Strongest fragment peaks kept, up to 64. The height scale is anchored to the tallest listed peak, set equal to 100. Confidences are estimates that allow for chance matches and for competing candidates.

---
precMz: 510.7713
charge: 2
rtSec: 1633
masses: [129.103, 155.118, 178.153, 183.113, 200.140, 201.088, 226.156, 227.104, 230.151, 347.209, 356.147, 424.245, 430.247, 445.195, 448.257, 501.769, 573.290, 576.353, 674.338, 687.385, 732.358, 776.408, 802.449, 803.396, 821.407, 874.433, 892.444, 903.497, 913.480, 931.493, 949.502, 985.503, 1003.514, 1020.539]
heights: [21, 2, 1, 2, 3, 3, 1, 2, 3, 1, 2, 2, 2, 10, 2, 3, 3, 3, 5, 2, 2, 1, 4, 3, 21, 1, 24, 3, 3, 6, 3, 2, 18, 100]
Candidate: KAFTKPEEA
P(correct): 99%
Elemental formula: C46H73N11O15
Precursor error: -0.7 ppm
Matched intensity: 77%
Protein: Trifunctional purine biosynthetic protein adenosine-3 (GART, P22102)
Order not shown by the fragments: P6-E7
Fragment ions:
445.195,y4+
573.290,y5+
674.338,y6+
821.407,y7+
892.444,y8+
200.140,b2+
347.209,b3+
448.257,b4+
576.353,b5+
802.449,b7+
931.493,b8+
201.088,y2-H2O+
803.396,y7-H2O+
874.433,y8-H2O+
183.113,b2-NH3+
430.247,b4-H2O+
913.480,b8-H2O+
903.497,a8+
501.769,precursor-H2O++
1020.539,precursor+
356.147,internal PEE

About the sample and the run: Material from Homo sapiens was analysed. The spectra come from peptides that were not subjected to protease digestion. Recorded on Orbitrap Fusion Lumos.